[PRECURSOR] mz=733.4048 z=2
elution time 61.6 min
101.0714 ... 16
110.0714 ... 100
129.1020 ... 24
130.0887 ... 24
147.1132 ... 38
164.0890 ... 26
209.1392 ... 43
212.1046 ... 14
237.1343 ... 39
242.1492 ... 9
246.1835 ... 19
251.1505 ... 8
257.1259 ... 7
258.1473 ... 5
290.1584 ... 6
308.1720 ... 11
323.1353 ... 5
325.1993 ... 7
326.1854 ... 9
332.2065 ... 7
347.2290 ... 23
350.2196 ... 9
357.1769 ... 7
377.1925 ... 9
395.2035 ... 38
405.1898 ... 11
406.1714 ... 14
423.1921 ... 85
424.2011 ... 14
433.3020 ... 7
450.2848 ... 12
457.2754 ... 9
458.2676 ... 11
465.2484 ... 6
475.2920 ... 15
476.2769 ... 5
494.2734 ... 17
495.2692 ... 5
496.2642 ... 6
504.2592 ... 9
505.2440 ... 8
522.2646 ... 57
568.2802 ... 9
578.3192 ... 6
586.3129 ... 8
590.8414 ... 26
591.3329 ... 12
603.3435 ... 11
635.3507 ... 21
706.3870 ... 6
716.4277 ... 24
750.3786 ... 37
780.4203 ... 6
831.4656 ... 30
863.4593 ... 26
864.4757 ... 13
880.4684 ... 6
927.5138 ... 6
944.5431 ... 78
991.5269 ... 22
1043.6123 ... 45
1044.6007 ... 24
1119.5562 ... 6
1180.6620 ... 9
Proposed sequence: N[Deamidated]GIHVIDLQQTVK (confidence 95%)
Modified residues: deamidation on N1 | Monoisotopic mass: 1464.7936 Da | Precursor error: +1.0 ppm | Matched intensity: 83% | Protein match: Small ribosomal subunit protein uS2 (rpsB, Q97N56) | Species: Streptococcus pneumoniae | Measured neutral mass: 1464.795 Da
Annotation: 101.0714 immonium Q, 110.0714 immonium H, 129.1020 y1-18, 130.0887 y1-17, 147.1132 y1, 209.1392 int HV-28, 237.1343 int HV, 242.1492 int LQ, 246.1835 y2, 251.1505 int IH, 257.1259 int QQ, 258.1473 a3, 308.1720 int GIH, 347.2290 y3, 350.2196 int IHV, 357.1769 int DLQ, 395.2035 a4, 405.1898 b4-18, 406.1714 b4-17, 423.1921 b4, 457.2754 y4-18, 458.2676 y4-17, 465.2484 int HVID, 475.2920 y4, 494.2734 a5, 496.2642 b9^2, 504.2592 b5-18, 505.2440 b5-17, 522.2646 b5, 586.3129 y5-17, 590.8414 y10^2, 603.3435 y5, 635.3507 b6, 716.4277 y6, 750.3786 b7, 831.4656 y7, 863.4593 b8, 927.5138 y8-17, 944.5431 y8, 991.5269 b9, 1043.6123 y9, 1180.6620 y10

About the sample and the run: Species: Streptococcus pneumoniae TIGR4. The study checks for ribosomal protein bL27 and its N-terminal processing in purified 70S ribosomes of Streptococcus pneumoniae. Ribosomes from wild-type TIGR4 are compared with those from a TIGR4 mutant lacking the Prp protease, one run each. Sample conditions: strain: TIGR4; material: purified 70S ribosome; extract: in-gel trypsin digest, three gel slices. The enzyme used for digestion was trypsin. MS used: Q Exactive HF.